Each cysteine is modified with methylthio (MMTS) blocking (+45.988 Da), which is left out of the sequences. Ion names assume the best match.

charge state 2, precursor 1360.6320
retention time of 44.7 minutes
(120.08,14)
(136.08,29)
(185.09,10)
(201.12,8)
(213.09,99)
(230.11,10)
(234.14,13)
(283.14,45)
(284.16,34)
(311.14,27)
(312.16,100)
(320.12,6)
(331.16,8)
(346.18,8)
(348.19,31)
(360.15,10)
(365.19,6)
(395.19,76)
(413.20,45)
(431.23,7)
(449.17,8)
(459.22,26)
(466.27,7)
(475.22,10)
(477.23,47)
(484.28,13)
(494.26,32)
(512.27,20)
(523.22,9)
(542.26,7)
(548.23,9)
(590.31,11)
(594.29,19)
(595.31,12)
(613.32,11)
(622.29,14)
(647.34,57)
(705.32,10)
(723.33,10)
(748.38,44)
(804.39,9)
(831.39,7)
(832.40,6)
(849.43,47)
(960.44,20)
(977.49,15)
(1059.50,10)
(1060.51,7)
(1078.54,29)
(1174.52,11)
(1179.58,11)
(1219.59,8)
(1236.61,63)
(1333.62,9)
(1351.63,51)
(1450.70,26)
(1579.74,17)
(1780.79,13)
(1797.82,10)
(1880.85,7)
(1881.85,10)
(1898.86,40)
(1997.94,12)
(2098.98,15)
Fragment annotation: {"234.14": "y2", "348.19": "y3", "477.23": "y4", "590.31": "y5", "647.34": "y6", "748.38": "y7", "849.43": "y8", "977.49": "y9", "1078.54": "y10", "1179.58": "y11", "1236.61": "y12", "1351.63": "y13", "1450.70": "y14", "1579.74": "y15", "1797.82": "y16", "1898.86": "y17", "1997.94": "y18", "2098.98": "y19", "311.14": "b2", "523.22": "b4", "622.29": "b5", "723.33": "b6", "331.16": "y3-NH3", "459.22": "y4-H2O", "832.40": "y8-NH3", "1219.59": "y12-NH3", "1333.62": "y13-H2O", "1780.79": "y16-NH3", "1880.85": "y17-H2O", "705.32": "b6-H2O", "804.39": "b7-H2O", "283.14": "a2", "594.29": "a5", "185.09": "PD-CO internal", "201.12": "VT internal", "213.09": "PD internal", "230.11": "TQ internal", "312.16": "PDV internal", "320.12": "TW(+31.99) internal", "360.15": "FPD internal", "413.20": "PDVT internal", "449.17": "TW(+31.99)E internal", "512.27": "PDVTV internal", "548.23": "VTW(+31.99)E internal", "613.32": "PDVTVT internal", "120.08": "Imm-F", "136.08": "Imm-Y", "1881.85": "y17-H2O 13C"}
Top candidate: YFPDVTVTW(+31.99)EVDGTTQTTGIENSK (prob. 0.90)
Modified residues: dioxidation on W9; Chemical formula: C119H178N28O45; Calculated monoisotopic mass: 2719.2501 Da; Precursor mass error: -0.2 ppm; Matched intensity: 81%; Measured neutral mass: 2719.249 Da

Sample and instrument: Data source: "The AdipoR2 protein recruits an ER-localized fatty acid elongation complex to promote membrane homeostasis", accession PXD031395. The study's record names Caenorhabditis elegans and Homo sapiens. Sample details: strain: HEK293; material: cells; genotype: HA::AdipoR2 stable expression; extract: anti-HA immunoprecipitate; method: Q Exactive HF, HCD. Peptides were produced with trypsin as the protease. Fragmentation | HCD.